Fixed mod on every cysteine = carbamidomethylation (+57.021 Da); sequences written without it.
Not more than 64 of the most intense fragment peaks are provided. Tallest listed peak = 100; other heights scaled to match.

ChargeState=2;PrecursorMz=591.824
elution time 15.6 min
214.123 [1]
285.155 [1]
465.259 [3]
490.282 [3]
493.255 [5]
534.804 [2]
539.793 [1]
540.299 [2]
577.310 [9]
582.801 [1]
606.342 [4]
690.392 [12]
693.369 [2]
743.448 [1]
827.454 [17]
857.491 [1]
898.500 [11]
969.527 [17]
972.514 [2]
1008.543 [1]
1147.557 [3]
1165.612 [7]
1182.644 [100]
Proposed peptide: NVAAHLSPAFR
Reliability: very strong
Mods: none; Molecular formula: C53H83N17O14; Theoretical neutral mass: 1181.6305 Da; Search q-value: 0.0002; Neutral mass: 1181.633 Da; Order not shown by the fragments: P8-F10
Fragment matches:
- b3, 285.155
- a5, 465.259
- y4, 490.282
- b5, 493.255
- y10++, 534.804
- y5, 577.310
- b6, 606.342
- y6, 690.392
- b7, 693.369
- y7, 827.454
- y8, 898.500
- y9, 969.527
- b10, 1008.543
- parent, 1182.644

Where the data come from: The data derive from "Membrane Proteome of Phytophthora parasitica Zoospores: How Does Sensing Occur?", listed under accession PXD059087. The sample comes from Phytophthora nicotianae. Conditions of this sample: material: zoospore flagella membrane fraction; time: zoospore stage; medium: V8 liquid medium, then 2% water agar for 7 days, zoospores released in water; extract: membrane-enriched (Mem-PER), SDS-PAGE gel band in-gel tryptic digest. Protease for the digest: trypsin. Measured on timsTOF Pro.